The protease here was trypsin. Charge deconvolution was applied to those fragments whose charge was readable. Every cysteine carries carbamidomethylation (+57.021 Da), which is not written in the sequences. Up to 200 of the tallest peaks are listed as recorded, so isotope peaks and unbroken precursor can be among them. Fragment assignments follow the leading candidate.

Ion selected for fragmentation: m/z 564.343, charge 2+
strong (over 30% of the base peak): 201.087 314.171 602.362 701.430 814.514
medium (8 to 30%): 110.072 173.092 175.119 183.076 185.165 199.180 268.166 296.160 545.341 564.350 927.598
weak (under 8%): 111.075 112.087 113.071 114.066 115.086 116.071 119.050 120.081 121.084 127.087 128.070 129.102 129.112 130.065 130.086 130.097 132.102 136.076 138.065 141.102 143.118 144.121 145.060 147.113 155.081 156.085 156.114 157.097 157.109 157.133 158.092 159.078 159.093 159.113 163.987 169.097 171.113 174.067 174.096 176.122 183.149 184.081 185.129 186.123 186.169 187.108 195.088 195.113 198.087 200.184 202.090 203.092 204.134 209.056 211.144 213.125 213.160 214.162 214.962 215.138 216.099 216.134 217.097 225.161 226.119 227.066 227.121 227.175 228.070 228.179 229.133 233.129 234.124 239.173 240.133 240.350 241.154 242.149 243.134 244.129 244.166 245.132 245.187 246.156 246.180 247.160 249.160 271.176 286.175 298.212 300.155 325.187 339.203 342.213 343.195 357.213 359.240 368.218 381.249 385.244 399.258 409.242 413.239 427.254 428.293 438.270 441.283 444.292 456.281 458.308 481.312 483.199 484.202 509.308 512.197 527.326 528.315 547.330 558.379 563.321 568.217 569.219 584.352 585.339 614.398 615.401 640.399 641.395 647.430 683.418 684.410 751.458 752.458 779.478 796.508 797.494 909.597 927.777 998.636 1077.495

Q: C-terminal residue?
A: Arginine, written R.

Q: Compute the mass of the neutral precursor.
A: 1126.671 Da, where the mass equals 2 times (m/z − 1.00728).

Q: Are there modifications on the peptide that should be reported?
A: No, none to report.

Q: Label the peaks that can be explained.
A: 175.119 is y1 +R, 246.156 is y2 +A, 359.240 is y3 +L, 458.308 is y4 +V, 545.341 is y5 +S, 602.362 is y6 +G, 701.430 is y7 +V, 814.514 is y8 +I, 927.598 is y9 +I, 998.636 is y10 +A, 201.087 is b2 +EA, 314.171 is b3 +I, 427.254 is b4 +I, 157.109 is y1-H2O, 158.092 is y1-NH3, 229.133 is y2-NH3, 342.213 is y3-NH3, 441.283 is y4-NH3, 527.326 is y5-H2O, 528.315 is y5-NH3, 584.352 is y6-H2O, 585.339 is y6-NH3, 683.418 is y7-H2O, 684.410 is y7-NH3, 796.508 is y8-H2O, 797.494 is y8-NH3, 183.076 is b2-H2O, 296.160 is b3-H2O, 409.242 is b4-H2O, 173.092 is a2, 286.175 is a3, 399.258 is a4, 129.102 is VG-CO internal, 145.060 is GS internal, 157.097 is VG internal, 157.133 is AI-CO internal, 159.113 is SV-CO internal, 169.097 is SV-H2O internal, 185.129 is AI internal, 185.165 is IV-CO internal, 187.108 is SV internal, 199.180 is II-CO internal, 213.160 is IV internal, 226.119 is VGS-H2O internal, 227.175 is II internal, 244.129 is VGS internal, 298.212 is AII internal, 343.195 is VGSV internal, 357.213 is IVGS internal, 112.087 is immonium R-NH3, 129.112 is immonium R, 174.096 is a2 13C, 176.122 is y1 13C, 184.081 is b2-H2O 13C, 186.169 is IV-CO internal 13C, 200.184 is II-CO internal 13C, 202.090 is b2 13C, 203.092 is b2 13C2, 214.162 is IV internal 13C, 227.121 is VGS-H2O internal 13C, 228.179 is II internal 13C, 245.132 is VGS internal 13C, 247.160 is y2 13C

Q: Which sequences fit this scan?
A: EAIIVGSVLAR (confidence 99%)

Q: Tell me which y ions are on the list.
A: y1, y2, y3, y4, y5, y6, y7, y8, y9 and y10.

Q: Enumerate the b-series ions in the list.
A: b2, b3 and b4.